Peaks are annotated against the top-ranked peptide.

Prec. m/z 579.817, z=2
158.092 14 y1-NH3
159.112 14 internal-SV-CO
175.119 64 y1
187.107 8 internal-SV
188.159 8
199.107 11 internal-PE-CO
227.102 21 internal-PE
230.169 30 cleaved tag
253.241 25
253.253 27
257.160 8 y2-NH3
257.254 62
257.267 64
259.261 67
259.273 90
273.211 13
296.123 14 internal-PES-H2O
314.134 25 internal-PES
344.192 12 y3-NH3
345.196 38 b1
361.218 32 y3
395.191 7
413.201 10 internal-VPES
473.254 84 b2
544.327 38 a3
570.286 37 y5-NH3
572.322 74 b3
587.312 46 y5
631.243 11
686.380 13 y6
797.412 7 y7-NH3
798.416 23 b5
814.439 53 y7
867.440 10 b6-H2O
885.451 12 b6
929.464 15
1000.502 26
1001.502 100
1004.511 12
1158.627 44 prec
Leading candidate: (tmt)-DQVPESVR
ID confidence: 99%
Not ruled out: none found
Formula: C46[13C]4H84N13[15N]O17
Calculated mass: 1157.6243 Da
Intensity explained: 59%
Source protein: Vitellogenin (MGAL_10B083961, A0A8B6F3S5)
Location: 831-838
Precursor neutral mass: 1157.619 Da
Order not fixed by the main ion series: P4-E5

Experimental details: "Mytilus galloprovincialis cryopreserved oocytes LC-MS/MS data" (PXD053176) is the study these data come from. Taxon: Mytilus galloprovincialis. Conditions of this sample: material: oocytes; multiplexed conditions: seawater control, DMSO 1.5 M, ethylene glycol 1.5 M, each cryoprotectant with flash freezing or monitored slow freezing; fraction: 1. Digested with trypsin. MS instrument: LTQ Orbitrap Elite.